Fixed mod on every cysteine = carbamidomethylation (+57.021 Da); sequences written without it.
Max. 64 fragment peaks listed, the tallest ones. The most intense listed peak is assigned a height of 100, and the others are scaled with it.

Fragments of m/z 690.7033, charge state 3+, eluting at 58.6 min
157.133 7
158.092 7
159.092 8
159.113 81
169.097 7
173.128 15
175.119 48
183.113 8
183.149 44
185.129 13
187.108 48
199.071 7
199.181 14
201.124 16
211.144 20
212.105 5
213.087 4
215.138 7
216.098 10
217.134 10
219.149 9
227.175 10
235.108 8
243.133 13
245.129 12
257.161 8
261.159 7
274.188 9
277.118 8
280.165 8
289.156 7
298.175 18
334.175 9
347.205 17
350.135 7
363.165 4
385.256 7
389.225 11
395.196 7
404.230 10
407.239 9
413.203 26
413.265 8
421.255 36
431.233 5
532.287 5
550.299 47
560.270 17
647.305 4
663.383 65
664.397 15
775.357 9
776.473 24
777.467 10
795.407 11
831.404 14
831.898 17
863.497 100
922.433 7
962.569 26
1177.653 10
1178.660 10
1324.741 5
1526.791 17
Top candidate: SVFPISDFSQVSLLEFVR
Confidence: 99%
Alternative assignments: none
Mods: none; Chemical formula: C97H148N22O28; Theoretical neutral mass: 2069.0833 Da; Precursor mass error: +2.3 ppm; Cleavages seen: 14 of 17; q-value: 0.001; Protein: DNA-directed RNA polymerase subunit beta (rpoB, A0ABX6EIZ4); Protein positions: 63-80; Stretches of unproven order: S1-V2, S6-D7, S9-Q10
What each peak is:
158.092 → y1-NH3
159.113 → a2
169.097 → b2-H2O
173.128 → int IS-CO
175.119 → y1
183.113 → int IS-H2O
183.149 → int PI-CO
187.108 → b2
199.181 → int LL-CO
201.124 → int IS
211.144 → int PI
215.138 → int LE-CO
216.098 → int SQ
217.134 → int FP-CO
227.175 → int LL
235.108 → int FS
243.133 → int LE
245.129 → int FP
257.161 → y2-NH3
274.188 → y2
277.118 → int EF
280.165 → int PIS-H2O
298.175 → int PIS
334.175 → b3
350.135 → int SDF
363.165 → int FSQ
404.230 → y3-NH3
413.203 → int PISD
421.255 → y3
431.233 → b4
532.287 → y4-H2O
550.299 → y4
560.270 → int PISDF
647.305 → int PISDFS
663.383 → y5
776.473 → y6
863.497 → y7
962.569 → y8
1177.653 → y10
1178.660 → y10 isotope
1324.741 → y11
1526.791 → y13

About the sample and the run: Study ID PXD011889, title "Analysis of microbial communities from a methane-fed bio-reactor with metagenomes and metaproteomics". Recorded for this sample: organism: bioreactor microbial community (Methylocystis, Pseudoxanthomonas, Meiothermus); treatment: methane with selenate as electron acceptor. Enzyme: trypsin. MS instrument: Q Exactive Plus | fragmentation: HCD.